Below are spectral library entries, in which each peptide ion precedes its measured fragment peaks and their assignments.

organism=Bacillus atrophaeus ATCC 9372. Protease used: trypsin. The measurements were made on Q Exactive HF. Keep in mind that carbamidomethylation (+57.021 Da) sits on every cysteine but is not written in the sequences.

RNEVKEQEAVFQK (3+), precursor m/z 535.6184
• 898.455 : 50
• 630.825 : 45
• 627.349 : 78 b5
• 592.305 : 65 b10^2
• 542.769 : 80 b9^2
• 529.936 : 53 precursor-17^3
• 516.284 : 46
• 503.106 : 121
• 499.261 : 149 b4
• 429.087 : 67
• 422.241 : 64 y3
• 415.037 : 325
• 400.192 : 138 b3
• 378.703 : 69 b6^2
• 369.697 : 51 b6-18^2
• 359.027 : 144
• 344.977 : 59
• 311.995 : 40
• 299.061 : 999
• 281.051 : 104
• 258.142 : 41 y2-17
• 239.095 : 70
• 227.585 : 45
• 195.113 : 58
• 188.751 : 43
• 167.054 : 119
• 149.044 : 146
• 147.113 : 56 y1
• 142.872 : 40
• 130.086 : 70 y1-17
• 129.102 : 249 y1-18
• 120.081 : 120 immonium F
Conf.: 0.99

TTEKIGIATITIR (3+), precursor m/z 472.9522
• 959.448 : 118
• 957.601 : 238 y9
• 939.584 : 80 y9-18
• 844.531 : 386 y8
• 826.505 : 191 y8-18
• 814.455 : 85 b8
• 789.404 : 430
• 787.503 : 106 y7
• 771.393 : 127
• 743.405 : 221
• 703.387 : 239
• 674.413 : 527 y6
• 656.404 : 190 y6-18
• 630.345 : 242 b6
• 628.359 : 153
• 603.380 : 792 y5
• 600.365 : 90
• 573.329 : 199 b5
• 555.310 : 107 b5-18
• 553.244 : 79
• 529.291 : 595
• 513.338 : 89
• 502.335 : 637 y4
• 501.296 : 191
• 499.793 : 97
• 484.321 : 102 y4-18
• 458.306 : 398
• 449.600 : 82
• 442.212 : 117
• 428.248 : 87 int(EKIG)
• 416.207 : 325
• 389.250 : 999 y3
• 379.219 : 88
• 371.227 : 114 int(EKI)
• 358.220 : 87
• 352.198 : 147
• 345.221 : 401
• 327.202 : 138
• 323.012 : 77
• 303.429 : 81
• 288.202 : 164 y2
• 246.155 : 80
• 240.133 : 241
• 215.139 : 279 int(TI)
• 208.606 : 95
• 203.102 : 187 b2
• 197.128 : 86 int(TI-18)
• 187.143 : 294 int(TI-28)
• 185.091 : 85 b2-18
• 177.102 : 96
• 175.121 : 497 y1
• 175.105 : 184 a2
• 171.112 : 77 int(IG)
• 158.092 : 103 y1-17
• 157.097 : 155
• 155.081 : 88
• 147.112 : 81
• 143.117 : 154 int(IG-28)
• 136.075 : 210
• 130.086 : 399
• 129.102 : 599
• 120.081 : 273
• 110.072 : 98
• 102.055 : 102 immonium E
Conf.: 0.99

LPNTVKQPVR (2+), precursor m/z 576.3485
• 941.551 : 217 y8
• 627.385 : 333 y5
• 519.806 : 999 y9^2
• 511.302 : 154
• 499.295 : 129 y4
• 429.008 : 108
• 414.256 : 101 y7^2
• 371.240 : 186 y3
• 368.680 : 95
• 355.068 : 442
• 334.661 : 109
• 244.165 : 176
• 183.147 : 159 a2
• 175.118 : 184 y1
• 168.361 : 116
• 158.604 : 116
• 129.102 : 280
• 126.267 : 103
• 108.458 : 132
• 106.791 : 97
• 86.096 : 103 immonium L/I
• 84.081 : 154 immonium K-17
Conf.: 0.99